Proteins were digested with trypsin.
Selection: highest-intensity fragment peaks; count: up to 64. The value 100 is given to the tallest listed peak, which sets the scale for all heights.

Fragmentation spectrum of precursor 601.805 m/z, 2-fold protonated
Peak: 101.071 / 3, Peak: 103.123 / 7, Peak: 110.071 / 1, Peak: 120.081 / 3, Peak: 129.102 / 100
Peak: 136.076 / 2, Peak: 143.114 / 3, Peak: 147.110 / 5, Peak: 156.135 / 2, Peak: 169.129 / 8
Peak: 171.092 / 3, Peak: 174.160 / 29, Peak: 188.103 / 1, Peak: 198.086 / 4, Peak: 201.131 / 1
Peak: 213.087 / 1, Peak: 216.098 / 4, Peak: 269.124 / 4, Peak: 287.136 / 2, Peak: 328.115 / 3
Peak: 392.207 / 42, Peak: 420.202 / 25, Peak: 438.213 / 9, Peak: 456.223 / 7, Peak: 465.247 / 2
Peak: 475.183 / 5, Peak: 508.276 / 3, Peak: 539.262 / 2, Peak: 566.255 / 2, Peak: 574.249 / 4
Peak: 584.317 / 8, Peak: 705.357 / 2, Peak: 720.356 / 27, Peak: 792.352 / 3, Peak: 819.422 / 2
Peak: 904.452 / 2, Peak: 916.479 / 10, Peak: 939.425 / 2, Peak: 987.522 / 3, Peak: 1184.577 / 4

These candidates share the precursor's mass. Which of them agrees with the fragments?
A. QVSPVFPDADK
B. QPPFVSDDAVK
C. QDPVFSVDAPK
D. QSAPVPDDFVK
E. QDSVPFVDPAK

Best fit: D

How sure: 99%
Labelled peaks:
129.102,y1-H2O
720.356,y6
916.479,y8
475.183,int PDDF
147.110,y1
198.086,b2-H2O
269.124,b3-H2O
574.249,int PDDFV
216.098,b2
508.276,y4
120.081,F immonium
101.071,a1
328.115,int PDD
987.522,y9
792.352,b8-H2O
287.136,b3
465.247,b5-H2O
819.422,y7
939.425,b9-H2O
188.103,a2